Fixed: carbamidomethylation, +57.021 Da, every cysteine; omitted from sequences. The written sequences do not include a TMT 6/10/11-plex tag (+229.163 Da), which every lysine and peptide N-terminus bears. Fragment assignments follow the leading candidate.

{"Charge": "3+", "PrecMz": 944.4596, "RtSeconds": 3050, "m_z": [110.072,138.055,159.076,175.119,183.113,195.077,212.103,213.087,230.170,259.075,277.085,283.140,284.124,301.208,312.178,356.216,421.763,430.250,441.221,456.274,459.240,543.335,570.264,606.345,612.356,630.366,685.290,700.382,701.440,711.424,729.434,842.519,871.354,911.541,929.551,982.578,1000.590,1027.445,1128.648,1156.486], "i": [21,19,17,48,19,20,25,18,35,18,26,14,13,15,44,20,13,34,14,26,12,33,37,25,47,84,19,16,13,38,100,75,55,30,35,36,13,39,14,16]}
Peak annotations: imm. H at 110.072; internal-SA at 159.076; y1 at 175.119; whole tag at 230.170; internal-M[+15.9949]E-H2O at 259.075; internal-M[+15.9949]E at 277.085; b1 at 301.208; y2 at 312.178; b2 at 430.250; y3 at 441.221; b3 at 543.335; y4 at 570.264; b4-H2O at 612.356; b4 at 630.366; y5 at 685.290; a5 at 701.440; b5-H2O at 711.424; b5 at 729.434; b6 at 842.519; y7 at 871.354; b7-H2O at 911.541; b7 at 929.551; b8-H2O at 982.578; b8 at 1000.590; y9 at 1027.445; b9 at 1128.648; y10 at 1156.486
Candidate: AELSVLSAQTAM[+15.9949]EVEGVGEDEEHR
Reliability: secure
Runners-up: none in contention
Modified residues: oxidation on M12 | Formula: C114[13C]4H192N31[15N]O46S | Theoretical neutral mass: 2830.3494 Da | Mass error: +2.7 ppm | Cleavages seen: 17 of 23 | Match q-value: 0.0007 | Source protein: Striated muscle-specific serine/threonine-protein kinase (Speg, Q62407) | Location: 1575-1598

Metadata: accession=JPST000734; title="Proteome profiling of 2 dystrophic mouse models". The biological source of the sample is Mus musculus. Conditions of this sample: strain: C57BL/6 background; material: tibialis anterior muscle; health: mixed: healthy and Duchenne muscular dystrophy models; time: 80 weeks of age; multiplexed genotypes: wild type, mdx, mdx52 (3 mice each); fraction: IEF fraction 20. Digestion of the proteins employed trypsin. Instrument: Q Exactive (fragmentation by HCD).